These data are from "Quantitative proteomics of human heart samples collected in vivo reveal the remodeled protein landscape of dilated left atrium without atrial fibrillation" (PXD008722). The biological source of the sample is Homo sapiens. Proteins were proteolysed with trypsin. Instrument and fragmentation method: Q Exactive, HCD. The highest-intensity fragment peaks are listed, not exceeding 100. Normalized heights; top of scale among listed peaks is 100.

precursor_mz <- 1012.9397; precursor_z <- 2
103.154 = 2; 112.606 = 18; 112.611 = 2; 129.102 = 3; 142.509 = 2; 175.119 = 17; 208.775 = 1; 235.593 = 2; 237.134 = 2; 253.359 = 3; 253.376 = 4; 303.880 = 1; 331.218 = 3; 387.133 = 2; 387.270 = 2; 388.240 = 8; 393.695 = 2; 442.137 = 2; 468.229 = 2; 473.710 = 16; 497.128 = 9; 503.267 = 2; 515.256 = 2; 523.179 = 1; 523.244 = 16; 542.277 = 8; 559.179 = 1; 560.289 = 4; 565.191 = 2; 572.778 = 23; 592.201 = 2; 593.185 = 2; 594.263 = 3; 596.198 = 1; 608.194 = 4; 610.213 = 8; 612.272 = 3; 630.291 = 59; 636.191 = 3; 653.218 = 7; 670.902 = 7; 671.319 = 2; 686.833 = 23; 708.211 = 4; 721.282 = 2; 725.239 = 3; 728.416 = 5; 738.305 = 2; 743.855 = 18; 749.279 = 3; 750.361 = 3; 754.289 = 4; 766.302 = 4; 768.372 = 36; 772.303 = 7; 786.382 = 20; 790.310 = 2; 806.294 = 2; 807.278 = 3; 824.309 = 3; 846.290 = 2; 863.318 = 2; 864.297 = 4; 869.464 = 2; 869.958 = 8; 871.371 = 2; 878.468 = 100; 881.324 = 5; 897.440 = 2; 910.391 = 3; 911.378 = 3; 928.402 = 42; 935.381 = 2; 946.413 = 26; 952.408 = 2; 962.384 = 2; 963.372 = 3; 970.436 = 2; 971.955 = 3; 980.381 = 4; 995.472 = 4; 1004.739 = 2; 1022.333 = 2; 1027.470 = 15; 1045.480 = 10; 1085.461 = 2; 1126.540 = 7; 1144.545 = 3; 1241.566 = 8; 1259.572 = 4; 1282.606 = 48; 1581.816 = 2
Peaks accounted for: 175.12 = y1 +R, 331.22 = y2 +R, 388.24 = y3 +G, 503.27 = y4 +D, 560.29 = y5 +G, 786.38 = y7 +PE, 946.41 = y8 +C[Carbamidomethyl], 1045.48 = y9 +V, 523.24 = y9²⁺, 1144.55 = y10 +V, 572.78 = y10²⁺, 1259.57 = y11 +D, 630.29 = y11²⁺, 686.83 = y12²⁺ +I, 743.86 = y13²⁺ +N, 653.22 = b7, 766.30 = b8 +I, 881.32 = b9 +D, 542.28 = y5-H2O, 671.32 = y6-H2O, 768.37 = y7-H2O, 928.40 = y8-H2O, 1027.47 = y9-H2O, 1126.54 = y10-H2O, 1241.57 = y11-H2O, 636.19 = b7-NH3, 749.28 = b8-NH3, 863.32 = b9-H2O, 864.30 = b9-NH3, 962.38 = b10-H2O, 963.37 = b10-NH3, 129.10 = a2, 738.31 = a8, 387.13 = internal C[Carbamidomethyl]PE, 612.27 = internal PEGDGR
Proposed sequence: GVSGSC[Trioxidation]NIDVVC[Carbamidomethyl]PEGDGRR [0.80] or something else [0.20]
Precursor neutral mass: 2023.865 Da